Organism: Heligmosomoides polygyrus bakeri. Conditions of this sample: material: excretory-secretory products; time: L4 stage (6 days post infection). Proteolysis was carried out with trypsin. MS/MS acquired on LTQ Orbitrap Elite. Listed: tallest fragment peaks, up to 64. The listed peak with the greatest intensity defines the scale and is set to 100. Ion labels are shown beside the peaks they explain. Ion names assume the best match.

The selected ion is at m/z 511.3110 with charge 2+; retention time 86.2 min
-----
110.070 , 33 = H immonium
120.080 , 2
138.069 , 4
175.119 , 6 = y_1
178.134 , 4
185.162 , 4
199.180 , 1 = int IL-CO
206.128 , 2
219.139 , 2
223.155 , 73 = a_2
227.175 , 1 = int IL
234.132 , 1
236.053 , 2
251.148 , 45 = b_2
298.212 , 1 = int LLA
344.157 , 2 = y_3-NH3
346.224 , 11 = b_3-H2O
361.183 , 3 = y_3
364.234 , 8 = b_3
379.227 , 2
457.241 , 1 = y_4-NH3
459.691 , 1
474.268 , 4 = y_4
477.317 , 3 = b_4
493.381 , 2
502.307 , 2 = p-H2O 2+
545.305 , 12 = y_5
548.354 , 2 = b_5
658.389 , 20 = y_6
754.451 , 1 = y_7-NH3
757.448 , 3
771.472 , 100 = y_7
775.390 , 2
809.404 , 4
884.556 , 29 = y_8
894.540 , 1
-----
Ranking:
* HILLALGER (confident)
Elemental formula: C46H80N14O12
Calculated mass: 1020.6080 Da
Bond coverage: 7 of 8
Taxon: Heligmosomoides polygyrus
Measured neutral mass: 1020.607 Da
Stretches of unproven order: G7-E8